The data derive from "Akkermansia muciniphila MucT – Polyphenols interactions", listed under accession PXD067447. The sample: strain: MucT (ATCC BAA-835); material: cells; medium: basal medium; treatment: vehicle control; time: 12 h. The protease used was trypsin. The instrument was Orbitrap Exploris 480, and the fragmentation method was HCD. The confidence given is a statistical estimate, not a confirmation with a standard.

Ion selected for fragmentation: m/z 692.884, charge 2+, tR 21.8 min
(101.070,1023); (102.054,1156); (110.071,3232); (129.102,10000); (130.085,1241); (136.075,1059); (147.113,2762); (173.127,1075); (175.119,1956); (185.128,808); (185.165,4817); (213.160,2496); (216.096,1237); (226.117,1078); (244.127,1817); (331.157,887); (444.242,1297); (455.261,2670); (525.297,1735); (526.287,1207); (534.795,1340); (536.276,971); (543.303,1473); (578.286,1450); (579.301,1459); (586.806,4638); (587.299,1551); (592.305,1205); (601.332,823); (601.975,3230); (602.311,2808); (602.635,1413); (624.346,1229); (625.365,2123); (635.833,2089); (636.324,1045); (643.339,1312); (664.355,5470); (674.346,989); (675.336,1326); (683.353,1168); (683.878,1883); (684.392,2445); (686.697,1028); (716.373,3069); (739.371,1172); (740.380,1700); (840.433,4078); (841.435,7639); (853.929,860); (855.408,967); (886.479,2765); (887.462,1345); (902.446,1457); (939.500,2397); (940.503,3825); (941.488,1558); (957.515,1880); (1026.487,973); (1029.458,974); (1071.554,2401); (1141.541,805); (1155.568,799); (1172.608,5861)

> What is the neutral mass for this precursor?
It is 1383.753 Da, since (m/z − 1.00728) × 2 gives that value.

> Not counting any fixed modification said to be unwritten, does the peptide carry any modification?
None to report.

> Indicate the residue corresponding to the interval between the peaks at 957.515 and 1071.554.
Delta = 114.039; match: asparagine (N) (residue mass 114.043).

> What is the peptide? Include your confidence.
VITNAGLHGFVEK 99%

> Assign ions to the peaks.
y1-H2O (129.102), y11 (1172.608), a2 (185.165), y11²⁺ (586.806), imm. H (110.071), y6 (716.373), y8 (886.479), y1 (147.113), b2 (213.160), y10 (1071.554), y9-H2O (939.500), p-H2O²⁺ (683.878), y9 (957.515), y11-NH3²⁺ (578.286), y1-NH3 (130.085), imm. E (102.054), y10²⁺ (536.276), y11-NH3 (1155.568)

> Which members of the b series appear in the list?
b2.